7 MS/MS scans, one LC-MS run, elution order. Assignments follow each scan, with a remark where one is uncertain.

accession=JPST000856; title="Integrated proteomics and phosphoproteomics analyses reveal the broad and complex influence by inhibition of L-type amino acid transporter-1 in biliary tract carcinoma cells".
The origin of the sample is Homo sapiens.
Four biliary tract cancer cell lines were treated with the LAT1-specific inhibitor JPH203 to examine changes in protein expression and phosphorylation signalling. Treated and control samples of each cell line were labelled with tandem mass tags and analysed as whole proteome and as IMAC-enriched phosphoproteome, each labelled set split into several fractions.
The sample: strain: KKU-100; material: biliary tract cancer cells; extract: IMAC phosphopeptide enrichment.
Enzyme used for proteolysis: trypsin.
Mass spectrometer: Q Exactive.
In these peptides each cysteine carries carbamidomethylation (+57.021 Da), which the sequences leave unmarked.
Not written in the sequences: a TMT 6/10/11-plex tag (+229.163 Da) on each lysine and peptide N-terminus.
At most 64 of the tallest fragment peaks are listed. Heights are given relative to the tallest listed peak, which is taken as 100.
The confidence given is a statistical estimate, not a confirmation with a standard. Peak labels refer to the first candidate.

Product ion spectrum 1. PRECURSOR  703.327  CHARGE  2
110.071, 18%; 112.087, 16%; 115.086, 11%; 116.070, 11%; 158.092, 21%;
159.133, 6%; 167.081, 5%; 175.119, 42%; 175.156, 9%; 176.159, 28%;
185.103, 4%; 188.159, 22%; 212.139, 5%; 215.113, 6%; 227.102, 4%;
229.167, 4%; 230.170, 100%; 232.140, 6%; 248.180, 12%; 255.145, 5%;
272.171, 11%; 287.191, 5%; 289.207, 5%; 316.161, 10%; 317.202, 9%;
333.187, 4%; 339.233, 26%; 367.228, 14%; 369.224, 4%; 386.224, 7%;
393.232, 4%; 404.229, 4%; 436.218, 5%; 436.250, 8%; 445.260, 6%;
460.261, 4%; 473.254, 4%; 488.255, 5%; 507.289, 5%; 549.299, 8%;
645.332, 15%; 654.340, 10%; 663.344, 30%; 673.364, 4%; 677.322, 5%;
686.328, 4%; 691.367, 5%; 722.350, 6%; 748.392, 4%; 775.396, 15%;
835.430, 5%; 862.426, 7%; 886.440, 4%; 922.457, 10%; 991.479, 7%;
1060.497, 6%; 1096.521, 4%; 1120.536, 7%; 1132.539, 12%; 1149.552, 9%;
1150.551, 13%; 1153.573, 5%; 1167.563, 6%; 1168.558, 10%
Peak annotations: 175.119 [y1 +R], 232.140 [y2 +G], 333.187 [y3 +T], 404.229 [y4 +A], 691.367 [y7 +SLS], 748.392 [y8 +G], 835.430 [y9 +S], 922.457 [y10 +S], 317.202 [b1 +S], 158.092 [y1-NH3], 215.113 [y2-NH3], 316.161 [y3-NH3], 673.364 [y7-H2O], 991.479 [y11-H3PO4], 386.224 [b2-H3PO4], 473.254 [b3-H3PO4], 289.207 [a1], 654.340 [precursor-H3PO4++], 112.087 [imm R-NH3], 230.170 [intact tag]
Candidate: SS[+79.9663]SSGSLSATGR, probability 95%
Monoisotopic mass: 1404.6449 Da | Share of listed intensity explained: 41%

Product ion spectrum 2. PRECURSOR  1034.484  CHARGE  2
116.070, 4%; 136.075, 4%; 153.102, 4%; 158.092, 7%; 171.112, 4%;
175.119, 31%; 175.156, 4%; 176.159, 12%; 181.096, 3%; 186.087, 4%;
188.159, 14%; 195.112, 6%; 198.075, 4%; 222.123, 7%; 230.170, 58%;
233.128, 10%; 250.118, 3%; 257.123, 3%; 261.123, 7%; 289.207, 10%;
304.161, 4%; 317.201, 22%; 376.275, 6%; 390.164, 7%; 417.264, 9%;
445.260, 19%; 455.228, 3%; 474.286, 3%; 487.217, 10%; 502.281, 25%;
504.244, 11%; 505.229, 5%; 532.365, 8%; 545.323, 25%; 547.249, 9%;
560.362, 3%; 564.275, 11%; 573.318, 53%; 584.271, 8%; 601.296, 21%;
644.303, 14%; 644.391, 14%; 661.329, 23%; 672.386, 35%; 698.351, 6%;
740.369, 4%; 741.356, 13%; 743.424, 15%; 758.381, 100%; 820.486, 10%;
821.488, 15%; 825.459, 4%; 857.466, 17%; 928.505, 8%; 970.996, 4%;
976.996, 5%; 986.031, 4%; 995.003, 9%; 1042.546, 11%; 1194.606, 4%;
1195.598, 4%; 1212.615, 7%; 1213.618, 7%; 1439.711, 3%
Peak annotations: 175.119 [y1 +R], 304.161 [y2 +E], 564.275 [y4 +PY], 661.329 [y5 +P], 758.381 [y6 +P], 317.201 [b1 +S], 445.260 [b2 +Q], 502.281 [b3 +G], 573.318 [b4 +A], 672.386 [b5 +V], 743.424 [b6 +A], 857.466 [b7 +N], 928.505 [b8 +A], 1042.546 [b9 +N], 158.092 [y1-NH3], 547.249 [y4-NH3], 644.303 [y5-NH3], 740.369 [y6-H2O], 741.356 [y6-NH3], 1212.615 [b11-H3PO4], 289.207 [a1], 417.264 [a2], 474.286 [a3], 545.323 [a4], 644.391 [a5], 171.112 [AV internal], 186.087 [QG internal], 195.112 [PP internal], 233.128 [PY-CO internal], 257.123 [QGA internal], 261.123 [PY internal], 390.164 [PYE internal], 455.228 [PPPY internal], 487.217 [PPYE internal], 584.271 [PPPYE internal], 136.075 [imm Y], 230.170 [intact tag], 1213.618 [b11-H3PO4 isotope]
Candidate: SQGAVANANST[+79.9663]PPPYER, probability 80%; alternatively SQGAVANANS[+79.9663]TPPPYER, probability 15%
The doubt is over which residue is modified.

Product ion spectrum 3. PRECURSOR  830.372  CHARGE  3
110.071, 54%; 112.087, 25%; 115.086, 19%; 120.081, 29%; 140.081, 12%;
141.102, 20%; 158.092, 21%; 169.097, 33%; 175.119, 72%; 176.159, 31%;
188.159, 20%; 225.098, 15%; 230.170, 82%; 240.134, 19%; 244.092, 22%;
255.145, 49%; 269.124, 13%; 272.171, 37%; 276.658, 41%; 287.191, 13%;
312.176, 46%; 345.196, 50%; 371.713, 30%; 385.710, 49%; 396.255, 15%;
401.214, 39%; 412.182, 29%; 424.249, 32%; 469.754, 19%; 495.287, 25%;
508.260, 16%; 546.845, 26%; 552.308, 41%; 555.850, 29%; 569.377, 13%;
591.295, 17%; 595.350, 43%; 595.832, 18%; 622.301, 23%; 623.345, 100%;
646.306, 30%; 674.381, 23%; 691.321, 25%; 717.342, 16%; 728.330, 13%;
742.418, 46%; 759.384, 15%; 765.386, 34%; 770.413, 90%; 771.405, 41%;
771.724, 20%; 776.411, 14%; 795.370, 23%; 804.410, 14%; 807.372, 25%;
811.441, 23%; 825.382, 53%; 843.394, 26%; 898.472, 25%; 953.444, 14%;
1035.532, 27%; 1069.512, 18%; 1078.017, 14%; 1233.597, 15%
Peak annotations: 175.119 [y1 +R], 401.214 [y3 +PE], 287.191 [b1 +G], 424.249 [b2 +H], 495.287 [b3 +A], 552.308 [b4 +G], 276.658 [b4++], 623.345 [b5 +A], 312.176 [b5++], 770.413 [b6 +F], 385.710 [b6++], 469.754 [b8++ +PA], 591.295 [b11++ +AGD], 158.092 [y1-NH3], 728.330 [y8-H3PO4], 825.382 [y9-H3PO4], 953.444 [y11-H3PO4], 396.255 [a2], 595.350 [a5], 742.418 [a6], 141.102 [PA-CO internal], 169.097 [PA internal], 240.134 [PAA internal], 244.092 [AGD internal], 269.124 [PGGG internal], 412.182 [PAAGD internal], 110.071 [imm H], 112.087 [imm R-NH3], 120.081 [imm F], 230.170 [intact tag]
Candidate: GHAGAFPAAGDAGEGAPGGGSS[+79.9663]PER, probability 85%; alternatively GHAGAFPAAGDAGEGAPGGGS[+79.9663]SPER, probability 15%
The doubt is over which residue is modified.
Monoisotopic mass: 2488.0971 Da | Share of listed intensity explained: 58%

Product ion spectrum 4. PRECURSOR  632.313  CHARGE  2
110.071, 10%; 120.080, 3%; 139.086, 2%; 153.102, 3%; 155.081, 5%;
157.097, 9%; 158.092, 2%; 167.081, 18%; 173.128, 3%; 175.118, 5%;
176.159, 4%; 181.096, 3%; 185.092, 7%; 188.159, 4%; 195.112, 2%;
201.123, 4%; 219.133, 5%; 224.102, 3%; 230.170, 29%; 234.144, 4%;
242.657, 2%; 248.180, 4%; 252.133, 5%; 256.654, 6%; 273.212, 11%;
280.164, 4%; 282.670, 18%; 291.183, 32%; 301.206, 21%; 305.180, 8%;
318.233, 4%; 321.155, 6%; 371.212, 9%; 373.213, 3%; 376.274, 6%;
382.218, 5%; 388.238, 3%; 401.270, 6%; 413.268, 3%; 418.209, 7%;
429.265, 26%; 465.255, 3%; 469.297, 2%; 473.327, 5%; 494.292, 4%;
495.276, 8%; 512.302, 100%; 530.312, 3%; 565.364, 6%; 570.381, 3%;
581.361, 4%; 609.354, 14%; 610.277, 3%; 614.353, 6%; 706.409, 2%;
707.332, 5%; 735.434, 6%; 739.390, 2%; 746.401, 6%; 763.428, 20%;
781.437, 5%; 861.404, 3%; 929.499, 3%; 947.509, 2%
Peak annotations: 219.133 [y2 +LS], 301.206 [b1 +A], 429.265 [b2 +Q], 610.277 [b3 +T[+79.9663]], 707.332 [b4 +P], 861.404 [b6 +PG], 201.123 [y2-H2O], 512.302 [b3-H3PO4], 609.354 [b4-H3PO4], 706.409 [b5-H3PO4], 763.428 [b6-H3PO4], 947.509 [b8-H3PO4], 273.212 [a1], 401.270 [a2], 155.081 [PG internal], 157.097 [PS-CO internal], 167.081 [PS-H2O internal], 185.092 [PS internal], 195.112 [PP internal], 252.133 [PPG internal], 230.170 [intact tag]
Candidate: AQT[+79.9663]PPGPSLS, probability 99%
Monoisotopic mass: 1262.6111 Da | Share of listed intensity explained: 56%

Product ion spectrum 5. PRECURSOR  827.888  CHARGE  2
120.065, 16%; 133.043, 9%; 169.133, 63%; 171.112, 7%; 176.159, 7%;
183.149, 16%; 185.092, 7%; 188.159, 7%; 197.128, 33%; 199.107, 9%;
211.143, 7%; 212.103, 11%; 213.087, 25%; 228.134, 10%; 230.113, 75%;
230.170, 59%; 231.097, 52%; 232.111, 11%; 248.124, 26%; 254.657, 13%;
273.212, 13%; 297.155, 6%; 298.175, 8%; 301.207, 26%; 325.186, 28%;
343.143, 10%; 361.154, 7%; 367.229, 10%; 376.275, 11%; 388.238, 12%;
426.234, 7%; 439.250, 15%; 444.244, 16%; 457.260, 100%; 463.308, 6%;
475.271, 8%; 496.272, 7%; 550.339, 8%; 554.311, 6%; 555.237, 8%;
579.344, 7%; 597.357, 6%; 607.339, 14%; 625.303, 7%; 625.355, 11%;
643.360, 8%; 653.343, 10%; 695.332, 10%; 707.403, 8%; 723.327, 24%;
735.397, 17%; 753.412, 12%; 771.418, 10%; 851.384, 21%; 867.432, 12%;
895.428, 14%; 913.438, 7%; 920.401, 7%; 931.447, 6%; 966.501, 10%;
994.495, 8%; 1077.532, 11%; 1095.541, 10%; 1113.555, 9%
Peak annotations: 120.065 [y1 +T], 248.124 [y2 +Q], 444.244 [y4 +PV], 301.207 [b1 +A], 388.238 [b2 +S], 555.237 [b3 +S[+79.9663]], 723.327 [b5 +PA], 851.384 [b6 +Q], 230.113 [y2-H2O], 231.097 [y2-NH3], 426.234 [y4-H2O], 457.260 [b3-H3PO4], 554.311 [b4-H3PO4], 625.355 [b5-H3PO4], 753.412 [b6-H3PO4], 913.438 [b7-H3PO4], 1113.555 [b9-H3PO4], 273.212 [a1], 695.332 [a5], 169.133 [PV-CO internal], 171.112 [TP-CO internal], 197.128 [PV internal], 199.107 [TP internal], 228.134 [VQ internal], 297.155 [PAQ internal], 298.175 [VTP internal], 325.186 [PVQ internal], 343.143 [CVT-H2O internal], 361.154 [CVT internal], 133.043 [imm C(cam)], 230.170 [intact tag]
Candidate: ASS[+79.9663]PAQCVTPVQT, probability 90%; alternatively ASSPAQCVT[+79.9663]PVQT, probability 5%
The doubt is over which residue is modified.
Monoisotopic mass: 1653.7636 Da | Share of listed intensity explained: 68%

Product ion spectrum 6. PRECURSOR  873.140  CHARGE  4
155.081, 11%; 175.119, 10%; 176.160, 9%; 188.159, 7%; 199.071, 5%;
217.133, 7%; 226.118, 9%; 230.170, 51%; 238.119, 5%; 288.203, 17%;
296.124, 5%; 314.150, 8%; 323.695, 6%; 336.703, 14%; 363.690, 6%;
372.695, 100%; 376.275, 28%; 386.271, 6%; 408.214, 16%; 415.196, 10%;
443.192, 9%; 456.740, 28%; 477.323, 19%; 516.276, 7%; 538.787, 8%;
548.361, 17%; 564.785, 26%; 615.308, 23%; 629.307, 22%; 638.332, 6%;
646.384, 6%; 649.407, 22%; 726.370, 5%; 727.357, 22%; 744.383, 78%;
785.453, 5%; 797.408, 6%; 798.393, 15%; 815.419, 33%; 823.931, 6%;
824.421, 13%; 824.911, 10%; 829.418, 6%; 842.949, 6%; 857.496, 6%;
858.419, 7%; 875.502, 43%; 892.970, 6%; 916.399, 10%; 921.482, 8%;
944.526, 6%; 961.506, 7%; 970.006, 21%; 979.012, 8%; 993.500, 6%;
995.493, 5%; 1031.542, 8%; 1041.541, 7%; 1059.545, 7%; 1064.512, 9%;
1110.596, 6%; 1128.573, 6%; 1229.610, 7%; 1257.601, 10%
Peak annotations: 376.275 [y1 +K], 477.323 [y2 +T], 548.361 [y3 +A], 649.407 [y4 +T], 875.502 [y6 +PE], 386.271 [b1 +R], 744.383 [b5], 372.695 [b5++], 815.419 [b6 +A], 408.214 [b6++], 456.740 [b7++ +P], 1059.545 [b8 +F], 857.496 [y6-H2O], 944.526 [y7-H3PO4], 516.276 [y8-H3PO4++], 726.370 [b5-H2O], 727.357 [b5-NH3], 363.690 [b5-H2O++], 797.408 [b6-H2O], 798.393 [b6-NH3], 1128.573 [b9-H3PO4], 564.785 [b9-H3PO4++], 1257.601 [b10-H3PO4], 629.307 [b10-H3PO4++], 1031.542 [a8], 155.081 [PG internal], 230.170 [intact tag]
Candidate: RGEGDAPFS[+79.9663]EPGTTS[+79.9663]TQRPSS[+79.9663]PETATK, probability 35%; alternatively RGEGDAPFS[+79.9663]EPGTT[+79.9663]STQRPSS[+79.9663]PETATK, probability 25%; alternatively RGEGDAPFS[+79.9663]EPGT[+79.9663]TSTQRPSS[+79.9663]PETATK, probability 20%
The doubt is over which residue is modified.

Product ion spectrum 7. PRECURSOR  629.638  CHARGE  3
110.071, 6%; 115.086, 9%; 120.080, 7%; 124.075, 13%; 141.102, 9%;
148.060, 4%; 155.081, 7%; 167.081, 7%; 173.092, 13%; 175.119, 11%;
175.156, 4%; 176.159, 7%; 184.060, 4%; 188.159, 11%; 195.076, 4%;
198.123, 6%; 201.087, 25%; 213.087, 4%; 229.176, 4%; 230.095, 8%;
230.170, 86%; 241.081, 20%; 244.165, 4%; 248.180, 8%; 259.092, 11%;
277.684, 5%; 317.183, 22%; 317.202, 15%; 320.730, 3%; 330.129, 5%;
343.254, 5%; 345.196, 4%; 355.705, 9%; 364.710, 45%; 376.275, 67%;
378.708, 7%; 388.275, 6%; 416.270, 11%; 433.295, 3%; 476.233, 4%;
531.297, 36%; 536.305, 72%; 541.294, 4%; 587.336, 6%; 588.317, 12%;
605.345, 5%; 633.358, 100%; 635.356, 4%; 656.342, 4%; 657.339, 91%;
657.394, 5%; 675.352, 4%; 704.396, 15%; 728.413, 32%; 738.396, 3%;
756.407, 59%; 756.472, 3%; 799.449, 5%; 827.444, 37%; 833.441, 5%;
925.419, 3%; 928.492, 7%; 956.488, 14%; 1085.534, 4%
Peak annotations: 376.275 [y1 +K], 536.305 [y2 +C], 633.358 [y3 +P], 317.183 [y3++], 704.396 [y4 +A], 833.441 [y5 +E], 317.202 [b1 +S], 416.270 [b2 +V], 531.297 [b3 +N[+0.9840]], 588.317 [b4 +G], 925.419 [b7 +S[+79.9663]VA], 657.339 [b5-H3PO4], 756.407 [b6-H3PO4], 827.444 [b7-H3PO4], 956.488 [b8-H3PO4], 1085.534 [b9-H3PO4], 388.275 [a2], 173.092 [AE-CO internal], 201.087 [AE internal], 241.081 [EE-H2O internal], 259.092 [EE internal], 330.129 [AEE internal], 230.170 [intact tag]
Candidate: SVN[+0.9840]GS[+79.9663]VAEEAPCK, probability 90%
Monoisotopic mass: 1885.8898 Da | Share of listed intensity explained: 71%